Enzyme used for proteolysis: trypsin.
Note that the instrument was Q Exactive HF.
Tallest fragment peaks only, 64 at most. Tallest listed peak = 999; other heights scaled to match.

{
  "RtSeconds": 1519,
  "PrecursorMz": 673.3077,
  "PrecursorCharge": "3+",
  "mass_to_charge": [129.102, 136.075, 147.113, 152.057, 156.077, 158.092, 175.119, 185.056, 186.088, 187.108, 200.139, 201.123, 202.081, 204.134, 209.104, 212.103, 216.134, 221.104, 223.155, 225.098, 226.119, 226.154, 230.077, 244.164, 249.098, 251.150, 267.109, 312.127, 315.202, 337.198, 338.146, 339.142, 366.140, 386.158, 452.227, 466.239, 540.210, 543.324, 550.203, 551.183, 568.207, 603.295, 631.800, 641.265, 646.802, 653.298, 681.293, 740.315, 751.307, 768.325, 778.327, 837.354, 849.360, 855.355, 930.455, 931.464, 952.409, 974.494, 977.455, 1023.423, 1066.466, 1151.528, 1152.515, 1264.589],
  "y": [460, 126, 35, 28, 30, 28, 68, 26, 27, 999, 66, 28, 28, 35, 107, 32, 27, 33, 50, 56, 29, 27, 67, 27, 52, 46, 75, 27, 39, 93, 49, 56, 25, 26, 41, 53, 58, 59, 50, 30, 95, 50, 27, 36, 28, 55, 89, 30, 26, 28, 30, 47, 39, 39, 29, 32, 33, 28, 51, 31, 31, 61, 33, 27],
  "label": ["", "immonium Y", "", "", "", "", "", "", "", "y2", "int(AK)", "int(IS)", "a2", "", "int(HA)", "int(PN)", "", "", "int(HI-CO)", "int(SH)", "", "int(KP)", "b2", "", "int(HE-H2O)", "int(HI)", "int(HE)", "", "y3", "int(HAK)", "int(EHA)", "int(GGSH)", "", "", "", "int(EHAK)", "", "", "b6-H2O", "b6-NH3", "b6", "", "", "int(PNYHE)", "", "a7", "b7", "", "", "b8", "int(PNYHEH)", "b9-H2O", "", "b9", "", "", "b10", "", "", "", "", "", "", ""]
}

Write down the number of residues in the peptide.
The peptide is 19 residues long.

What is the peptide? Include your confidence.
- NDGGSHISSPNYHEHAKPA | very strong

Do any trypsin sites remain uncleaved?
None present.

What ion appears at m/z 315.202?
The peak at m/z 315.202 is assigned to y3, which represents the last 3 residues (KPA), charge 1+.

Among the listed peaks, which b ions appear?
b2, b6, b7, b8, b9 and b10.